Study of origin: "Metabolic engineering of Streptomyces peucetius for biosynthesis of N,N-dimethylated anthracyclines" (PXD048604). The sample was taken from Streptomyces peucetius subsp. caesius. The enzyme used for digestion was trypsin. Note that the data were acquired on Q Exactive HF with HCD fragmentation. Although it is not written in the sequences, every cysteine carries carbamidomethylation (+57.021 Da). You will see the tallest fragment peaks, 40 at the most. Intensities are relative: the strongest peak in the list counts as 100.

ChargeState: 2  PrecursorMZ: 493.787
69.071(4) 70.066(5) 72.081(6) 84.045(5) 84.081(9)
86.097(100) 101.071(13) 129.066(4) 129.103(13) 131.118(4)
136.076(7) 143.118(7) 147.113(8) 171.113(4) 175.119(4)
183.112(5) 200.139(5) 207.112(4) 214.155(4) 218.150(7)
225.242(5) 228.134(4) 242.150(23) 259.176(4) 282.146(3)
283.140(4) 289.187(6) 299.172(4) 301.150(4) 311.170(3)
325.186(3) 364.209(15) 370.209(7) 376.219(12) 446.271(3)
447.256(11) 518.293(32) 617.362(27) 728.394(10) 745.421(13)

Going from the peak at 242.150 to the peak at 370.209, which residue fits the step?
Taking the difference yields 128.059, in agreement with glutamine (Q), residue mass 128.059.

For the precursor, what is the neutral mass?
985.559 Da. Working: subtract the proton mass 1.00728 from the m/z, then multiply by 2.

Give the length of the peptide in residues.
Number of residues: 11.

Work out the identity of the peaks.
86.097  imm L/I
518.293  y6
617.362  y7
242.150  b3
364.209  y8-H2O²⁺
129.103  y1-H2O
101.071  a2
745.421  y8
376.219  y4
447.256  y5
728.394  y8-NH3
84.081  imm K-NH3
147.113  y1
143.118  GI-CO internal
370.209  b4
218.150  y2
289.187  y3
72.081  imm V
200.139  y2-H2O
84.045  imm Q-NH3
299.172  GIQ internal
171.113  GI internal
214.155  a3
301.150  AASA internal
129.066  b2
228.134  QV internal

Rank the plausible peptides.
{"AGIQVAASAAK": "secure"}

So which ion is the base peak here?
The peak at m/z 86.097 is assigned to imm L/I, which represents the immonium ion of leucine or isoleucine.

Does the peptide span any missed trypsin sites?
It has none.

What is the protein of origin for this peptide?
Gamma-aminobutyraldehyde dehydrogenase (OGH68_26705, A0ABY6ICG6), residues 233 to 243.

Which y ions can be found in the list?
y1, y2, y3, y4, y5, y6, y7 and y8.